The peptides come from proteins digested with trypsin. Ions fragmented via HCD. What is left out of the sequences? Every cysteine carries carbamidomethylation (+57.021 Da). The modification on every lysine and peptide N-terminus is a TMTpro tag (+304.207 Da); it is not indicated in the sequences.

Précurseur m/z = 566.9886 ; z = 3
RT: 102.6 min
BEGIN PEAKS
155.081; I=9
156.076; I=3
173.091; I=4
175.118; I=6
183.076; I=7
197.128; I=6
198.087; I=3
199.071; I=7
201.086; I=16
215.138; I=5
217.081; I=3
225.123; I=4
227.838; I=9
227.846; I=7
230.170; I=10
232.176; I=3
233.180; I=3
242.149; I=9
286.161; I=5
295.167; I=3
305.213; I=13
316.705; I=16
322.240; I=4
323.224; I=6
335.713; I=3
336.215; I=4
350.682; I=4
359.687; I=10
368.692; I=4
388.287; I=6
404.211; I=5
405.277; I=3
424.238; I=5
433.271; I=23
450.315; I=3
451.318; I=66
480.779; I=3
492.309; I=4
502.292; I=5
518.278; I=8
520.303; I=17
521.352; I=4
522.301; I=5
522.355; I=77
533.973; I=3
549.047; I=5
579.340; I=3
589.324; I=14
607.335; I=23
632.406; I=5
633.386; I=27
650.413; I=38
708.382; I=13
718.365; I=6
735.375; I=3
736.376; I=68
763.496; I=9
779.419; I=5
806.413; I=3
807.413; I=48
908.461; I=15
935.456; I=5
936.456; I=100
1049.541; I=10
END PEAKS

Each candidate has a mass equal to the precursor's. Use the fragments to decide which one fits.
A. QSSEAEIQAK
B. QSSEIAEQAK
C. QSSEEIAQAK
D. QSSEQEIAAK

QSSEAEIQAK, labeled A.

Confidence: 0.99
Fragment ions: 936.456 b6 | 522.355 y2 | 736.376 b4 | 451.318 y1 | 807.413 b5 | 650.413 y3 | 633.386 y3-NH3 | 433.271 b1 | 607.335 b3 | 520.303 b2 | 201.086 internal-EA | 908.461 a6 | 589.324 b3-H2O | 305.213 whole tag | 708.382 a4 | 1049.541 b7 | 763.496 y4 | 242.149 internal-IQ | 199.071 internal-SE-H2O | 183.076 internal-EA-H2O | 718.365 b4-H2O | 779.419 a5 | 632.406 y3-H2O | 502.292 b2-H2O | 492.309 a2 | 173.091 internal-EA-CO | 579.340 a3 | 217.081 internal-SE | 405.277 a1